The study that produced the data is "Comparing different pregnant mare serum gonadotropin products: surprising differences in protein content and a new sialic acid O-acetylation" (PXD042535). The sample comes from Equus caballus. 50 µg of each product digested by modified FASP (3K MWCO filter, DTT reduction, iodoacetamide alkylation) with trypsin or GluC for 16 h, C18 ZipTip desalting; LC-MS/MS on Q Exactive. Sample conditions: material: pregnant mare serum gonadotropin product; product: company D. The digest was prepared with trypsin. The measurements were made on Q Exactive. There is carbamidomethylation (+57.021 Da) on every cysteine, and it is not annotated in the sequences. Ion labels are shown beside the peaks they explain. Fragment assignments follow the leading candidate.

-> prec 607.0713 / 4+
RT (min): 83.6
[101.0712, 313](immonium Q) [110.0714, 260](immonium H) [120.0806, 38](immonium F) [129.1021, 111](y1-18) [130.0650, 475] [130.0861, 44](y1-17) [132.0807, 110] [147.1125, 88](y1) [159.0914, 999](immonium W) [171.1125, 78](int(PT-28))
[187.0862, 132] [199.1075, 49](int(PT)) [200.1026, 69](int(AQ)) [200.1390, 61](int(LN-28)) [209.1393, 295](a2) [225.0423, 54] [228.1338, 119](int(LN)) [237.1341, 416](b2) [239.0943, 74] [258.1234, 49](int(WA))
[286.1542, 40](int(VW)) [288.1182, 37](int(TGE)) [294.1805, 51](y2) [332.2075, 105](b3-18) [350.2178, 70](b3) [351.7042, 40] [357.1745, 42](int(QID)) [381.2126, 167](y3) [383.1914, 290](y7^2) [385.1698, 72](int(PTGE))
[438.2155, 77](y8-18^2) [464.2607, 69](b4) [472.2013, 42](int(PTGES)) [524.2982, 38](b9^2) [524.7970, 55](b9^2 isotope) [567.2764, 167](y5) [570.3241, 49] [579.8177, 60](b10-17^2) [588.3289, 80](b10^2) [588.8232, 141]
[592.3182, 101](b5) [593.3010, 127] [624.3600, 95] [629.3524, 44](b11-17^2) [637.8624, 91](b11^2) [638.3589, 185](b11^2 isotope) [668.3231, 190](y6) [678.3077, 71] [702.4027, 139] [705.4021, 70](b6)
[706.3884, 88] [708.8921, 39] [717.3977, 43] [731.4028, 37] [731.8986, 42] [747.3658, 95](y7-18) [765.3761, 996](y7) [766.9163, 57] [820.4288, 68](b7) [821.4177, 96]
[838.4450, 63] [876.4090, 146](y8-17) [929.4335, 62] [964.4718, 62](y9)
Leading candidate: HVLNQIDKVQVWAQPTGESFK with an M+1 precursor, very low or HVLNQIDKVQ[Deamidated]VWAQPTGESFK, very low or HVLNQ[Deamidated]IDKVQVWAQPTGESFK, very low
Source protein: Alpha-2-HS-glycoprotein (AHSG, A0A5F5Q0V8)
Protein's organism: Equus caballus